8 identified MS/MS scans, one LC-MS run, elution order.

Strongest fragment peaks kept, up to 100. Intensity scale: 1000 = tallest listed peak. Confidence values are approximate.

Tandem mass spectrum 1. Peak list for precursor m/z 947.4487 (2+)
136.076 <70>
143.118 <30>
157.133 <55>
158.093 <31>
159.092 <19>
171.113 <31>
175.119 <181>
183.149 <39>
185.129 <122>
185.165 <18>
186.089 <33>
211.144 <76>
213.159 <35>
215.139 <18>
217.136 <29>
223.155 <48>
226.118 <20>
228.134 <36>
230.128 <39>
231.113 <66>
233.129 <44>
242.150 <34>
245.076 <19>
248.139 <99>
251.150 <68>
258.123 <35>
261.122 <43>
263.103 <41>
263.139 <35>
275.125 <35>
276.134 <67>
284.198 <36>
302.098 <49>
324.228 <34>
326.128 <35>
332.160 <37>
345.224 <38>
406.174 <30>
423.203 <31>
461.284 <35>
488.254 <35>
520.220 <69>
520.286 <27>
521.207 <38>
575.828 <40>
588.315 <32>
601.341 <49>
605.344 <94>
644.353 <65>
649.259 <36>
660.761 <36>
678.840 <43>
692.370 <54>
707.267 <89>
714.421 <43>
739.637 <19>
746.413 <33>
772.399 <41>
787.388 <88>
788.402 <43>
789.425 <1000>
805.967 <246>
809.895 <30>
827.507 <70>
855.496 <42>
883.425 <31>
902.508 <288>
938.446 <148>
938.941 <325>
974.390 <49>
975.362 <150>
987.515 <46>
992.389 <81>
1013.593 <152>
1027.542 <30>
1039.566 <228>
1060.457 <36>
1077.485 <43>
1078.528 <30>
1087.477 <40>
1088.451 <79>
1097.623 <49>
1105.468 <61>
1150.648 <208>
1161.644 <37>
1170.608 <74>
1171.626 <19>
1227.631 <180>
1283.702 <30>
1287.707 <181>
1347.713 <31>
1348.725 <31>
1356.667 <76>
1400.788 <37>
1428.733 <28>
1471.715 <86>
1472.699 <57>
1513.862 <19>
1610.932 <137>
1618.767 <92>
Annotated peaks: 175.119 [y1]; 345.224 [y3]; 605.344 [y5]; 692.370 [y6]; 789.425 [y7]; 902.508 [y8]; 1039.566 [y9]; 520.286 [y9++]; 1170.608 [y10]; 1227.631 [y11]; 1356.667 [y12]; 678.840 [y12++]; 1618.767 [y14]; 809.895 [y14++]; 883.425 [y15++]; 276.134 [b2]; 423.203 [b3]; 992.389 [b8]; 1105.468 [b9]; 158.093 [y1-NH3]; 588.315 [y5-NH3]; 772.399 [y7-NH3]; 258.123 [b2-H2O]; 406.174 [b3-NH3]; 520.220 [b4-H2O]; 521.207 [b4-NH3]; 649.259 [b5-H2O]; 707.267 [b6-NH3]; 974.390 [b8-H2O]; 975.362 [b8-NH3]; 1087.477 [b9-H2O]; 1088.451 [b9-NH3]; 248.139 [a2]; 1077.485 [a9]; 938.446 [prec-H2O++]; 938.941 [prec-NH3++]; 143.118 [internal-GI-CO]; 171.113 [internal-GI]; 183.149 [internal-LP-CO]; 211.144 [internal-LP]; 223.155 [internal-HL-CO]; 233.129 [internal-PY-CO]; 245.076 [internal-DE]; 251.150 [internal-HL]; 261.122 [internal-PY]; 263.103 [internal-FD]; 302.098 [internal-DEG]; 326.128 [internal-GMH]; 136.076 [imm Y]
Leading candidate: QFFDEGMHLPSPYGIR
Certainty: very strong, 99%
Order not shown by the fragments: P12-Y13, G14-I15

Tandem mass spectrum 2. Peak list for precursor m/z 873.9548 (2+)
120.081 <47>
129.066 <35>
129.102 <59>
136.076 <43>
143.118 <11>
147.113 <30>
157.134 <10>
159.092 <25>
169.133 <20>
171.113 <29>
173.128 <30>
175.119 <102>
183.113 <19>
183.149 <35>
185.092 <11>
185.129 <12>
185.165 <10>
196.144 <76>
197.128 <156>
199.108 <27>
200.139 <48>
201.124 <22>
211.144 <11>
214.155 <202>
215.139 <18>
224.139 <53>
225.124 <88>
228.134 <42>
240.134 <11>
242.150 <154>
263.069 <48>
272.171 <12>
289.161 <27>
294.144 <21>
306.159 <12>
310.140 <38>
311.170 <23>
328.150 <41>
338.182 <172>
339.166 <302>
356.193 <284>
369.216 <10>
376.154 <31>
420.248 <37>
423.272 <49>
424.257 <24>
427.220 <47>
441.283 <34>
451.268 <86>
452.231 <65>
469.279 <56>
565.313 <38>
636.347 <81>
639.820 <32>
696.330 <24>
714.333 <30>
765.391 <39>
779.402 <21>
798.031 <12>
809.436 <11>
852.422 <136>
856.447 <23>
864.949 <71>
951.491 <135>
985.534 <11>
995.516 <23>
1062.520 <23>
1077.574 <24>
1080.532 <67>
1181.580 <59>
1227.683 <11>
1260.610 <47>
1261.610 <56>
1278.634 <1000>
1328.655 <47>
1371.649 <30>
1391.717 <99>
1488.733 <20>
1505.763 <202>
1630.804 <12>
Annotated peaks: 175.119 [y1]; 289.161 [y2]; 565.313 [y4]; 636.347 [y5]; 765.391 [y6]; 852.422 [y7]; 951.491 [y8]; 1080.532 [y9]; 1181.580 [y10]; 1278.634 [y11]; 639.820 [y11++]; 1391.717 [y12]; 1505.763 [y13]; 242.150 [b2]; 356.193 [b3]; 469.279 [b4]; 1062.520 [y9-H2O]; 1261.610 [y11-NH3]; 1488.733 [y13-NH3]; 224.139 [b2-H2O]; 225.124 [b2-NH3]; 338.182 [b3-H2O]; 339.166 [b3-NH3]; 451.268 [b4-H2O]; 214.155 [a2]; 441.283 [a4]; 864.949 [prec-H2O++]; 157.134 [internal-AI-CO]; 171.113 [internal-PT-CO]; 183.149 [internal-LP-CO]; 185.129 [internal-AI]; 199.108 [internal-PT]; 200.139 [internal-IN-CO]; 211.144 [internal-LP]; 228.134 [internal-IN]; 310.140 [internal-PTE-H2O]; 328.150 [internal-PTE]; 427.220 [internal-PTEV]; 136.076 [imm Y]
Leading candidate: QINLPTEVSEAIYNR
Certainty: very strong, 99%
Order not shown by the fragments: Q1-I2, I12-Y13

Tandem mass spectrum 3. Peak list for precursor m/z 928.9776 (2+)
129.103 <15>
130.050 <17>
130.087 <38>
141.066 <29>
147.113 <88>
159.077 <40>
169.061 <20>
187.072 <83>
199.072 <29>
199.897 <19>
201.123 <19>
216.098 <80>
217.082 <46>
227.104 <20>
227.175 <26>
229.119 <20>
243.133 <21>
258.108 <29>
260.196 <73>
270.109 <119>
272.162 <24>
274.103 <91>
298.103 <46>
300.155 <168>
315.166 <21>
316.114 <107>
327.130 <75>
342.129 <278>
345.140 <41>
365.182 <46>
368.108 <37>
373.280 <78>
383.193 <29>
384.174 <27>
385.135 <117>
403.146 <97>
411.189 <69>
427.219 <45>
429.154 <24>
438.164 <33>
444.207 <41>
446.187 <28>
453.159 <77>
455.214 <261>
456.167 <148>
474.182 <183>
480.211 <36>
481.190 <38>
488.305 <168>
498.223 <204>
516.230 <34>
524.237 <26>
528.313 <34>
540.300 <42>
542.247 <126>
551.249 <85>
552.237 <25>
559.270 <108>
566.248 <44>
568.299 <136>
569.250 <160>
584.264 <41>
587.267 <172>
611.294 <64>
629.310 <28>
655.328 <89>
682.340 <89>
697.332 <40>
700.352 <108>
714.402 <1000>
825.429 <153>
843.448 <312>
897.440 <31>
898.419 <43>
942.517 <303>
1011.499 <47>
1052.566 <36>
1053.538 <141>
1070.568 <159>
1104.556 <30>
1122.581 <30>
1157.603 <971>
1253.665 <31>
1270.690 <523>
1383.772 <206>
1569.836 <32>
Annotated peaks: 147.113 [y1]; 260.196 [y2]; 373.280 [y3]; 488.305 [y4]; 714.402 [y6]; 843.448 [y7]; 942.517 [y8]; 1070.568 [y9]; 1157.603 [y10]; 1270.690 [y11]; 1383.772 [y12]; 1569.836 [y14]; 159.077 [b2]; 345.140 [b4]; 474.182 [b5]; 587.267 [b6]; 700.352 [b7]; 129.103 [y1-H2O]; 130.087 [y1-NH3]; 825.429 [y7-H2O]; 1052.566 [y9-H2O]; 1053.538 [y9-NH3]; 1253.665 [y11-NH3]; 141.066 [b2-H2O]; 270.109 [b3-H2O]; 327.130 [b4-H2O]; 456.167 [b5-H2O]; 569.250 [b6-H2O]; 682.340 [b7-H2O]; 897.440 [b9-H2O]; 898.419 [b9-NH3]; 446.187 [a5]; 559.270 [a6]; 169.061 [internal-EG-H2O]; 187.072 [internal-EG]; 199.072 [internal-SE-H2O]; 201.123 [internal-LS]; 216.098 [internal-SQ]; 217.082 [internal-SE]; 227.104 [internal-EP]; 227.175 [internal-LL]; 229.119 [internal-VE]; 243.133 [internal-EL]; 274.103 [internal-SEG]; 298.103 [internal-EGE-H2O]; 300.155 [internal-GEL]; 315.166 [internal-SQV]; 316.114 [internal-EGE]; 342.129 [internal-PED]; 403.146 [internal-SEGE]; 444.207 [internal-SQVE]; 455.214 [internal-VEPE]; 568.299 [internal-PEDLI]
Leading candidate: ASEGELLSQVEPEDLIK
Certainty: very strong, 99%
Order not shown by the fragments: A1-S2, P12-E13

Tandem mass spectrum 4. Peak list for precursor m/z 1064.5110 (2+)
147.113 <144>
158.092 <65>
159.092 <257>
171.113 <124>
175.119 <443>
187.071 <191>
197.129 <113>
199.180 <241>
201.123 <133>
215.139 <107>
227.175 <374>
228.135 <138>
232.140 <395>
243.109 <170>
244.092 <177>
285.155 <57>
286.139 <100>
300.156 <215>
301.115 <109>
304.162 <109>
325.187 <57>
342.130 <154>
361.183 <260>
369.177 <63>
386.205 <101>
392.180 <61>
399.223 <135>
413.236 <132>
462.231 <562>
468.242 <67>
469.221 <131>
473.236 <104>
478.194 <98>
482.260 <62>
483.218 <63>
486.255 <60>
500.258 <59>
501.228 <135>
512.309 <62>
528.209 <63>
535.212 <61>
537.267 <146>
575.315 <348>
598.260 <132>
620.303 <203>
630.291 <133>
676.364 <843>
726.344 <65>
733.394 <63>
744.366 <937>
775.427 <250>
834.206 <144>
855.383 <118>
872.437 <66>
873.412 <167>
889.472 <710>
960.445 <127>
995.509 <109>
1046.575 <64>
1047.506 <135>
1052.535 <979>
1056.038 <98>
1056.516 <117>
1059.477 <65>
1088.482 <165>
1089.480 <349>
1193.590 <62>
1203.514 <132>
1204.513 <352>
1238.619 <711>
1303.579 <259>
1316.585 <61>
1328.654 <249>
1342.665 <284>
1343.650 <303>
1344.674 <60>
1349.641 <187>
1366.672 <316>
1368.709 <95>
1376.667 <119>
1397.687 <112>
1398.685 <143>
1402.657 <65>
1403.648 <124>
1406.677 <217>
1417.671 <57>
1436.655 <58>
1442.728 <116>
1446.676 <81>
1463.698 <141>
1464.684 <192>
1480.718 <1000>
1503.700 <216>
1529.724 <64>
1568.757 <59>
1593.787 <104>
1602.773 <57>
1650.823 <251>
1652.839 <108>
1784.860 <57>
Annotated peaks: 175.119 [y1]; 232.140 [y2]; 361.183 [y3]; 462.231 [y4]; 575.315 [y5]; 676.364 [y6]; 775.427 [y7]; 889.472 [y8]; 1052.535 [y9]; 1238.619 [y10]; 1366.672 [y11]; 1480.718 [y12]; 1593.787 [y13]; 1650.823 [y14]; 478.194 [b5]; 535.212 [b6]; 158.092 [y1-NH3]; 872.437 [y8-NH3]; 1349.641 [y11-NH3]; 1463.698 [y12-NH3]; 630.291 [b7-H2O]; 171.113 [internal-GI]; 187.071 [internal-GE]; 197.129 [internal-TL-H2O]; 201.123 [internal-VT]; 215.139 [internal-TL]; 228.135 [internal-IN]; 243.109 [internal-NQ]; 244.092 [internal-GGE]; 285.155 [internal-GIN]; 300.156 [internal-EGI]; 301.115 [internal-GGEG]; 159.092 [imm W]
Leading candidate: FSGGEGINQWYNVTLTEGR
Certainty: very strong, 99%
Order not shown by the fragments: F1-E5

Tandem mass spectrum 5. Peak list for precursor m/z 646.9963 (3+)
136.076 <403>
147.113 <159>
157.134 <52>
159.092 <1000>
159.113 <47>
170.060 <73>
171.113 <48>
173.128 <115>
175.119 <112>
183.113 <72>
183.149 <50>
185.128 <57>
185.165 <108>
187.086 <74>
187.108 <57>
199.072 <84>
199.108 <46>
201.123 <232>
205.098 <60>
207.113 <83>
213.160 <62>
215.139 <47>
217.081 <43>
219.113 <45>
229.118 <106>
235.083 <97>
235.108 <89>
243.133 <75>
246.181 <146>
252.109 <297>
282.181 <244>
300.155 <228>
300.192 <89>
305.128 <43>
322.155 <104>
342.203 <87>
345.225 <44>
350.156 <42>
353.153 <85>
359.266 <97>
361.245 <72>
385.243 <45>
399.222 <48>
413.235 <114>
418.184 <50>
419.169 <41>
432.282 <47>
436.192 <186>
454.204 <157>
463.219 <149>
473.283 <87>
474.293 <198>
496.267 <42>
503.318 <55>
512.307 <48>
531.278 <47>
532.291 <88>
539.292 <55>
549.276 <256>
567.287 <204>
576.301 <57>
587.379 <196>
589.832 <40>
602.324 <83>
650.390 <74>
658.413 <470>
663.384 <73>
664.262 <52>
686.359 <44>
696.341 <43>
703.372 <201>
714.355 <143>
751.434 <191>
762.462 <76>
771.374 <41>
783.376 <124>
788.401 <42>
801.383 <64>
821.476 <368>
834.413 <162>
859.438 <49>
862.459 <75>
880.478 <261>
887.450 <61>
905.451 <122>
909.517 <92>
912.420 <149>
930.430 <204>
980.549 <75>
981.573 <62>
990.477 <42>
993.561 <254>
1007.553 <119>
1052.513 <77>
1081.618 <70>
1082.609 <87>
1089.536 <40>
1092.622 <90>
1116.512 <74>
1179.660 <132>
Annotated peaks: 175.119 [y1]; 345.225 [y3]; 473.283 [y4]; 602.324 [y5]; 703.372 [y6]; 834.413 [y7]; 905.451 [y8]; 1052.513 [y9]; 576.301 [y10++]; 205.098 [b2]; 788.401 [b8]; 567.287 [y10-H2O++]; 859.438 [y16-NH3++]; 187.086 [b2-H2O]; 771.374 [b8-NH3]
Leading candidate: FGAVNELGVFAMTEQGLR
Certainty: strong, 90%
Order not shown by the fragments: F1-G2, A3-G8, G16-L17
Likely interfering peptide: NHTTIFSEWYALDLVK [z=3] - 147.113 [y1]; 246.181 [y2]; 252.109 [b2]; 359.266 [y3]; 454.204 [b4]; 474.293 [y4]; 587.379 [y5]; 658.413 [y6]; 714.355 [b6]; 801.383 [b7]; 821.476 [y7]; 930.430 [b8]; 1007.553 [y8]; 1116.512 [b9]

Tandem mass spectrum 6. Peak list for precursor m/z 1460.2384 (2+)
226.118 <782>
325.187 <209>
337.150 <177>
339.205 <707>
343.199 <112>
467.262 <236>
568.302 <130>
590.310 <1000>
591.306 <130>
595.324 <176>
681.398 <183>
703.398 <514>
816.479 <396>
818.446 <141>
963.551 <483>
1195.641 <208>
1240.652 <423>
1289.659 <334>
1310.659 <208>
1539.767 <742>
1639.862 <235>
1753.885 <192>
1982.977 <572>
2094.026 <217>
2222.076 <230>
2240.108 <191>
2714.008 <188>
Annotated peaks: 590.310 [y6]; 703.398 [y7]; 816.479 [y8]; 963.551 [y9]; 1195.641 [y11]; 1310.659 [y12]; 1539.767 [y14]; 1753.885 [y16]; 1982.977 [y18]; 343.199 [b3]; 568.302 [b5]; 681.398 [b6]; 2094.026 [y19-NH3]; 2222.076 [y20-NH3]; 325.187 [b3-H2O]; 226.118 [internal-QP]; 339.205 [internal-PQI]; 467.262 [internal-QPQI]; 595.324 [internal-PQIQQ]
Leading candidate: ITQPQIQQTQDVTQDTMFLLGSDALK
Certainty: strong, 90%
Order not shown by the fragments: I1-Q3, P4-Q5, T9-Q10, D11-V12, T13-Q14, T16-M17, G21-K26

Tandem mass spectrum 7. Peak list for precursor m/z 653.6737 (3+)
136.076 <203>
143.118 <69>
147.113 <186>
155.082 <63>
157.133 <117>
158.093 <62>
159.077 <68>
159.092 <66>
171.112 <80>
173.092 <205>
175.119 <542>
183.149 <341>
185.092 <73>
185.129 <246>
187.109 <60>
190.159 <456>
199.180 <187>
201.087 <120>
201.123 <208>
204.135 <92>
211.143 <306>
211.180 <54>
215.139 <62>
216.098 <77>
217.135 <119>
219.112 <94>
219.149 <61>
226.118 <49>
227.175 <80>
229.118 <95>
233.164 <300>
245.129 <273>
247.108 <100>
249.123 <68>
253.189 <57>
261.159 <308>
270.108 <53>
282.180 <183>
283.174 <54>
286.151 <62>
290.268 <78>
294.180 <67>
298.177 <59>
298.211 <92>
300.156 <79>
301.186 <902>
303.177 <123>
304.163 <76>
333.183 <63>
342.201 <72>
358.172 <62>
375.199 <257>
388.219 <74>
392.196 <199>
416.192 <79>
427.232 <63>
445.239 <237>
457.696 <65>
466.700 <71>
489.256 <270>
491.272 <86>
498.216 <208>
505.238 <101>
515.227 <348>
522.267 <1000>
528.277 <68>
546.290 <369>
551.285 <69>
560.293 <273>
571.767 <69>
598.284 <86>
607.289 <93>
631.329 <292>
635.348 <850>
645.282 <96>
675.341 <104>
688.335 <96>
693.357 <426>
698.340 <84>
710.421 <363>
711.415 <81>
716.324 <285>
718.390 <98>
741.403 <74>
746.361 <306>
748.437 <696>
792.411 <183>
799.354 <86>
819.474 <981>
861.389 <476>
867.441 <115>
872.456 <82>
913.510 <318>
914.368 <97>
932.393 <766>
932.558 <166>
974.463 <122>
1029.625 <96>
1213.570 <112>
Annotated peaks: 175.119 [y1]; 303.177 [y2]; 489.256 [y3]; 245.129 [y3++]; 560.293 [y4]; 631.329 [y5]; 746.361 [y6]; 861.389 [y7]; 974.463 [y8]; 185.129 [b2]; 298.211 [b3]; 741.403 [b7]; 872.456 [b8]; 158.093 [y1-NH3]; 286.151 [y2-NH3]; 157.133 [a2]; 159.092 [imm W]
Leading candidate: IAISQLDMLLDDAAWQR
Certainty: very strong, 99%
Order not shown by the fragments: I1-A2, S4-D7
Likely interfering peptide: FLSQPFFVAEVFTGSPGK [z=3] - 147.113 [y1]; 204.135 [y2]; 261.159 [b2]; 301.186 [y3]; 388.219 [y4]; 445.239 [y5]; 546.290 [y6]; 693.357 [y7]; 867.441 [b7]

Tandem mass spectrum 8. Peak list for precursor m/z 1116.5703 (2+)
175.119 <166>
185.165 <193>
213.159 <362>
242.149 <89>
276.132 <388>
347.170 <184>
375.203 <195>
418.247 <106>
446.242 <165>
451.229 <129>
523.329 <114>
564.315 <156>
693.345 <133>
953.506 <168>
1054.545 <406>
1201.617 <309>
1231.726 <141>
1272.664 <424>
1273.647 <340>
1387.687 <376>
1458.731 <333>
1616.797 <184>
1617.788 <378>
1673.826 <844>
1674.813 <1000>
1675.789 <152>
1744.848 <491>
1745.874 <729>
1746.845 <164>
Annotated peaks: 175.119 [y1]; 451.229 [y3]; 564.315 [y4]; 693.345 [y5]; 953.506 [y7]; 1054.545 [y8]; 1201.617 [y9]; 1272.664 [y10]; 1387.687 [y11]; 1458.731 [y12]; 1616.797 [y14]; 1673.826 [y15]; 1744.848 [y16]; 213.159 [b2]; 185.165 [a2]; 242.149 [internal-IAG]; 276.132 [internal-AGF]; 347.170 [internal-AGFA]
Leading candidate: VIAGFAGGTADAFTLFELFER
Certainty: very strong, 99%
Order not shown by the fragments: V1-I2, A3-F5, G8-T9, L15-F16, F19-E20

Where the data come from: Source organism: Salmonella enterica subsp. enterica serovar Cerro. Pull-down of proteins from Salmonella enterica serovar Cerro 87 lysate using biotinylated DNA probes with or without phosphorothioate (PT) modification. The design compares proteins bound to the PT-modified probe (B12) with those bound to the non-PT probe (B34), which has the same sequence. Streptavidin bead pull-down with biotinylated DNA probes, SDS-PAGE, in-gel trypsin digestion, Strata X desalting, nano-LC C18 (44 min gradient), Q Exactive HCD MS/MS, Mascot search. Proteolytic enzyme: trypsin. Spectrometer: Q Exactive.